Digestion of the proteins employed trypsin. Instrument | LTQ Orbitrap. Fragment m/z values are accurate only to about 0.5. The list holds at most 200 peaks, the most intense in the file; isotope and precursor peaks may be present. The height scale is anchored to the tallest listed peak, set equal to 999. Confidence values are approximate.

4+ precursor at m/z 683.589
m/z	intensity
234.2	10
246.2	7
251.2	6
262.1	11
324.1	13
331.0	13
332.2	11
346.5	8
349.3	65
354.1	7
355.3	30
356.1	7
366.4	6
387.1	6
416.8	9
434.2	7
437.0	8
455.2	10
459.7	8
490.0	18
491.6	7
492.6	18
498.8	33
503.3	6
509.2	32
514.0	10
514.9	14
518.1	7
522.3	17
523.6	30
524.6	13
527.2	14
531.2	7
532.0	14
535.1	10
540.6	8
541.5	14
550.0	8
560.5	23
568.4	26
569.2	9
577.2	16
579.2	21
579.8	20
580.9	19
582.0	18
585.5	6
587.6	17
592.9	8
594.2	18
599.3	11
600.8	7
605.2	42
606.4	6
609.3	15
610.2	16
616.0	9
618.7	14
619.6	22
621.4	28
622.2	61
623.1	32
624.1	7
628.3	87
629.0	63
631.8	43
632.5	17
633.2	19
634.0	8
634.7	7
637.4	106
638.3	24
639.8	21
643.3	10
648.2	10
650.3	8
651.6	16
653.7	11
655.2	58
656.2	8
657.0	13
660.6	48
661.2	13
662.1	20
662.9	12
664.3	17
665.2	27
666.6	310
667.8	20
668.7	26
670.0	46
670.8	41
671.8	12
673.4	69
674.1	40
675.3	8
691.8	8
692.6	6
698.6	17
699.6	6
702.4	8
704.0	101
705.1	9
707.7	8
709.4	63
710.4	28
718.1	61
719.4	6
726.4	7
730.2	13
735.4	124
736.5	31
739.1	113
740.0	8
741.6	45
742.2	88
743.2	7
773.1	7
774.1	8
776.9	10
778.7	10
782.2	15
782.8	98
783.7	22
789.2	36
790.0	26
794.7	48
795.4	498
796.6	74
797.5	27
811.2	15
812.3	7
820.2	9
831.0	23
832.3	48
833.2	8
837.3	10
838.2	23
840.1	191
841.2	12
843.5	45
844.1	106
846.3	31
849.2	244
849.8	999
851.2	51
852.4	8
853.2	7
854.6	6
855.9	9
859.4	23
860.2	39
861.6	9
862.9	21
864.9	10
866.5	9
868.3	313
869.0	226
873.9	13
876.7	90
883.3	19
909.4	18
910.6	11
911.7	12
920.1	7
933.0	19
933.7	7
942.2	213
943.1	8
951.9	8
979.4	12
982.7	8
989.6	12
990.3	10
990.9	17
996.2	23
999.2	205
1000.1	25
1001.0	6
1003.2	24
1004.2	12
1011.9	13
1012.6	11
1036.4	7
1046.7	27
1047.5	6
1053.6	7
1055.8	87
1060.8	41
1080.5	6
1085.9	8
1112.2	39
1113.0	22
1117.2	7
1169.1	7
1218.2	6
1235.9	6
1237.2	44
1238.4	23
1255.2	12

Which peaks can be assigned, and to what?
y7 (709.4); y14++ (739.1); y15++ (782.8); y16++ (840.1); y17++ (868.3); y18++ (942.2); y19++ (999.2); y19+++ (666.6); y20++ (1055.8); y20+++ (704.0); y21++ (1112.2); y21+++ (742.2); y22+++ (795.4); y23+++ (849.8); b3 (349.3); b4 (509.2); b5 (622.2); b7 (849.2); b11++ or y18+++ (628.3); b6 or b13++ (735.4); b5 isotope (623.1); y7 isotope (710.4)

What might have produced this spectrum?
NAYC[+57.0215]LLNFGDSITTDHISPAGSIHK
Estimated probability: 99%
Other contenders: nothing close